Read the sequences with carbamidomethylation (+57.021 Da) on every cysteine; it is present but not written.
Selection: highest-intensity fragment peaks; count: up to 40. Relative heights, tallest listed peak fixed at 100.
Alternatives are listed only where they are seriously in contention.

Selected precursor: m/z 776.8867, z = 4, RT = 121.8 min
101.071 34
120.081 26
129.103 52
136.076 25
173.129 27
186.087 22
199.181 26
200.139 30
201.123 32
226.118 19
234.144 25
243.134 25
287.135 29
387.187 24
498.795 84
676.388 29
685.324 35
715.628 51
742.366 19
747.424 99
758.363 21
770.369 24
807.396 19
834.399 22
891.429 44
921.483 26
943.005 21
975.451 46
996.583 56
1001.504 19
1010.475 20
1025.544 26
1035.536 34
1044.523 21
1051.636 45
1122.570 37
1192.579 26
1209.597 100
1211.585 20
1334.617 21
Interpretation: TGQEYKPGNPPAEIGQNISSNSSASILESK picked at isotope +1 - 90%
Elemental formula: C131H211N37O50 | Matched intensity: 60% | Protein: Bifunctional glutamate/proline--tRNA ligase (EPRS1, P07814) | Measured neutral mass: 3103.518 Da (M+1 peak) | Residues the ladder does not order: G2-Q3, E4-N9, P10-E13, I14-G15, S25-E28, S29-K30
Fragment annotation: 101.071 imm Q, 129.103 y1-H2O+, 136.076 imm Y, 173.129 IS-CO internal, 186.087 GQ internal, 201.123 IS internal, 234.144 y2+, 243.134 EI internal, 287.135 b3+, 676.388 y6+, 685.324 b13++, 747.424 y7+, 770.369 b15++, 834.399 b16++, 891.429 b17++, 921.483 y9+, 975.451 b9+, 1001.504 y29+++, 1035.536 y10+, 1122.570 y11+, 1192.579 y12-NH3+, 1209.597 y12+

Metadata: Organism(s): Homo sapiens. Sample details: material: cells; strain: 143B.TK- and its rho0 derivative (mixed); method: SILAC labelling, Q Exactive; silac mix: rho0 cells versus parental 143B.TK- cells. Digestion: trypsin. Fragmentation was carried out by HCD.